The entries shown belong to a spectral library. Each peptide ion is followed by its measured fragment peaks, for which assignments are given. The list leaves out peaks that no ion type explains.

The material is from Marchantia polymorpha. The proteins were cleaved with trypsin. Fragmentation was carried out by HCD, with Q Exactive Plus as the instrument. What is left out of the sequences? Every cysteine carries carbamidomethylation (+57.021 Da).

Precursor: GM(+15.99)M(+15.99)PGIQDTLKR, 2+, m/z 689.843
175.119 (25%)(y1) 205.064 (36%)(b2) 288.101 (12%)(b3-CH4SO) 352.100 (19%)(b3) 514.294 (19%)(y9++) 517.343 (14%)(y4)
587.814 (33%)(y10++) 657.843 (75%)(prec-CH4SO++) 760.421 (16%)(y6) 930.531 (13%)(y8) 1027.585 (100%)(y9)
How sure: firm, 99%

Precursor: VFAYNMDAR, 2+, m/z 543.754
104.053 (4%)(immonium M) 112.087 (4%)(immonium R-NH3) 120.081 (86%)(immonium F) 136.076 (18%)(immonium Y) 158.092 (3%)(y1-NH3) 175.118 (23%)(y1)
191.117 (7%)(internal FA-CO) 207.112 (7%)(internal AY-CO) 219.113 (5%)(internal FA) 219.149 (78%)(a2) 235.106 (4%)(internal AY) 246.155 (41%)(y2)
247.143 (41%)(b2) 318.180 (11%)(b3) 361.182 (5%)(y3) 475.198 (3%)(y4-NH3) 492.221 (7%)(y4) 606.264 (22%)(y5)
769.326 (37%)(y6) 823.338 (3%)(b7-H2O) 840.364 (100%)(y7) 987.432 (20%)(y8)
How sure: firm, 99%

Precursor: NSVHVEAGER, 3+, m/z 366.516
102.055 (27%)(immonium E) 110.071 (76%)(immonium H) 112.087 (4%)(immonium R-NH3) 129.066 (8%)(internal AG) 158.092 (7%)(y1-NH3) 174.087 (10%)(a2)
175.119 (46%)(y1) 181.095 (11%)(y3++) 187.071 (7%)(internal GE) 202.082 (6%)(b2) 209.139 (17%)(internal VH-CO) 216.614 (10%)(y4++)
229.118 (4%)(internal VE) 237.134 (29%)(internal VH) 304.161 (20%)(y2) 306.155 (7%)(internal SVH-H2O) 324.166 (12%)(internal SVH) 336.202 (4%)(internal VHV)
343.172 (6%)(y3-H2O) 344.155 (4%)(y3-NH3) 361.183 (100%)(y3) 390.193 (6%)(y7-H2O++) 399.197 (65%)(y7++) 415.192 (4%)(y4-NH3)
421.183 (5%)(b4-NH3) 432.219 (76%)(y4) 448.732 (11%)(y8++) 492.247 (10%)(y9++) 520.251 (4%)(b5-NH3) 543.251 (22%)(y5-H2O)
561.261 (59%)(y5) 660.329 (53%)(y6) 797.389 (9%)(y7)
How sure: firm, 99%

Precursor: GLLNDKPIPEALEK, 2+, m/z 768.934
102.055 (11%)(immonium E) 129.102 (65%)(y1-H2O) 130.086 (17%)(y1-NH3) 143.117 (23%)(a2) 147.112 (50%)(y1) 171.112 (23%)(b2)
227.103 (9%)(internal PE) 228.134 (12%)(internal LN) 244.129 (10%)(internal DK) 258.145 (17%)(y2-H2O) 276.156 (19%)(y2) 284.195 (16%)(b3)
298.138 (14%)(internal PEA) 343.161 (16%)(internal LND) 358.172 (10%)(internal NDK) 389.237 (13%)(y3) 398.242 (6%)(b4) 460.275 (18%)(y4)
512.803 (6%)(y9++) 513.268 (11%)(b5) 540.266 (8%)(internal PEALE) 627.341 (19%)(y11++) 683.884 (21%)(y12++) 686.369 (55%)(y6)
759.915 (10%)(prec-H2O++) 851.496 (25%)(b8) 896.506 (100%)(y8) 1024.598 (16%)(y9) 1077.592 (10%)(b10) 1139.623 (14%)(y10)
1148.631 (15%)(b11) 1253.667 (18%)(y11) 1261.702 (9%)(b12) 1390.746 (12%)(b13)
How sure: firm, 99%

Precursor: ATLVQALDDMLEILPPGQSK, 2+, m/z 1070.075
228.132 (2%)(internal VQ) 234.141 (2%)(y2) 268.163 (11%)(b3-H2O) 286.174 (5%)(b3) 299.168 (1%)(internal VQA) 341.217 (2%)(internal LVQ)
357.246 (3%)(a4) 380.190 (1%)(internal PPGQ) 385.240 (5%)(b4) 419.217 (1%)(y4) 428.207 (1%)(internal QALD) 495.290 (2%)(b5-H2O)
513.300 (2%)(b5) 516.274 (8%)(y5) 566.325 (2%)(b6-H2O) 584.334 (4%)(b6) 595.317 (5%)(y6-H2O) 596.310 (1%)(y6-NH3)
613.326 (100%)(y6) 679.404 (2%)(b7-H2O) 726.409 (13%)(y7) 812.449 (1%)(b8) 839.488 (3%)(y8) 869.422 (1%)(y16-NH3++)
927.468 (2%)(b9) 968.538 (4%)(y9) 1040.501 (2%)(b10-H2O) 1058.504 (3%)(b10) 1081.606 (3%)(y10) 1153.586 (1%)(b11-H2O)
1171.585 (2%)(b11) 1212.628 (2%)(y11) 1300.622 (4%)(b12) 1327.671 (2%)(y12) 1395.714 (1%)(b13-H2O) 1442.704 (6%)(y13)
1555.775 (4%)(y14)
How sure: firm, 99%

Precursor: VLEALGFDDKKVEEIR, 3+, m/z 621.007
102.055 (3%)(immonium E) 120.081 (6%)(immonium F) 143.117 (2%)(internal LG-CO) 157.133 (4%)(internal AL-CO) 171.112 (2%)(internal LG) 173.092 (3%)(internal EA-CO)
175.118 (9%)(y1) 185.129 (10%)(internal AL) 185.164 (80%)(a2) 201.087 (7%)(internal EA) 213.159 (40%)(b2) 215.139 (6%)(internal LE-CO)
243.133 (6%)(internal LE) 288.202 (21%)(y2) 296.160 (3%)(internal LEA-H2O) 314.171 (8%)(internal LEA) 342.201 (10%)(b3) 371.191 (2%)(internal EALG)
413.238 (9%)(b4) 417.244 (3%)(y3) 435.150 (2%)(internal GFDD) 451.276 (6%)(y7++) 508.789 (5%)(y8++) 546.286 (8%)(y4)
566.305 (6%)(y9++) 587.980 (3%)(y15+++) 639.834 (9%)(y10++) 645.357 (9%)(y5) 659.342 (3%)(y11-H2O++) 668.347 (55%)(y11++)
715.883 (2%)(y12-H2O++) 724.888 (37%)(y12++) 760.407 (51%)(y13++) 773.449 (10%)(y6) 815.923 (32%)(y14-H2O++) 824.928 (100%)(y14++)
881.471 (23%)(y15++) 901.547 (8%)(y7) 1016.561 (4%)(y8) 1131.594 (7%)(y9) 1278.663 (2%)(y10) 1335.696 (7%)(y11)
How sure: firm, 99%